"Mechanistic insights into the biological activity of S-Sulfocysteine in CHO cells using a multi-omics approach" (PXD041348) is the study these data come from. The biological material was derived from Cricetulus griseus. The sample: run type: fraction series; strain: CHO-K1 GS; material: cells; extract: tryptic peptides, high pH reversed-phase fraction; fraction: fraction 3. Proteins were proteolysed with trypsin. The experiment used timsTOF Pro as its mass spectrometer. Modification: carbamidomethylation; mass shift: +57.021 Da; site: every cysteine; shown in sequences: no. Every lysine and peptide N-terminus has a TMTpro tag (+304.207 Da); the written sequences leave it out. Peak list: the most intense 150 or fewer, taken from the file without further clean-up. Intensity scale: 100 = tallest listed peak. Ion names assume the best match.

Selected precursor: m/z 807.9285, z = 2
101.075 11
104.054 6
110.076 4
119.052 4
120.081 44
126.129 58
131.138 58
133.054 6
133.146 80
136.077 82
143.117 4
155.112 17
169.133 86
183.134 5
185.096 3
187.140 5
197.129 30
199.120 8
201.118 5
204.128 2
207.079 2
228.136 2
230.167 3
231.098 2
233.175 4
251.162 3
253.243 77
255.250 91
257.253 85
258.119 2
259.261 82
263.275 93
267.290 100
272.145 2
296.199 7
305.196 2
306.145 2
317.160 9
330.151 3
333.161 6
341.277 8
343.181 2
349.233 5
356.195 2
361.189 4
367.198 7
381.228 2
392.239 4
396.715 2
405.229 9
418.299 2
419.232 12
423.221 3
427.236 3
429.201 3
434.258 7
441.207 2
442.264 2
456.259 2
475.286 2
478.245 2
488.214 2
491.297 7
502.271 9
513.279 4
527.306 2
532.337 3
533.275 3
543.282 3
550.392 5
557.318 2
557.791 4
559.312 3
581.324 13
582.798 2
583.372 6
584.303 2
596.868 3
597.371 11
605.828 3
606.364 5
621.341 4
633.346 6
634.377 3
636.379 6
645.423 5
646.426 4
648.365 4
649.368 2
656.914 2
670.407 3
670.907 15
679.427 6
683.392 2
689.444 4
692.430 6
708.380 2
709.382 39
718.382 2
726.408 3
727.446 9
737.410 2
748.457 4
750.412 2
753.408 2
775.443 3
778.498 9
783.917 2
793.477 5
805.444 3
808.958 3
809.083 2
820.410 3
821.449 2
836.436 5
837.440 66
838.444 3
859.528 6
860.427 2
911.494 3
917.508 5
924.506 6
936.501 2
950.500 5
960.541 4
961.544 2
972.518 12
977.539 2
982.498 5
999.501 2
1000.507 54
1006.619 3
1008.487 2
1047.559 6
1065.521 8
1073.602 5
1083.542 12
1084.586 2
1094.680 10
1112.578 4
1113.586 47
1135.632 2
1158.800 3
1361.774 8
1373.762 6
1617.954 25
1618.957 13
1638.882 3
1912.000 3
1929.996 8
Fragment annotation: 104.054: immonium M | 120.081: immonium F | 126.129: reporter | 131.138: reporter | 133.146: reporter | 136.077: immonium Y | 207.079: y(2) | 306.145: y(3) | 427.236: int PVVM | 434.258: b(1) | 502.271: y(5) | 581.324: b(2) | 709.382: b(3) | 820.410: b(4)-NH3 | 837.440: b(4) | 838.444: b(4) isotope | 982.498: b(5)-H2O | 1000.507: b(5) | 1113.586: b(6)
Peptide: EFQQYLPVVMG [0.99]
Modifications: only the fixed ones
Elemental formula: C69[13C]7H116N14[15N]2O20S
Precursor error: -1.5 ppm
Bond coverage: 8 of 10
Specificity: one end was not made by the enzyme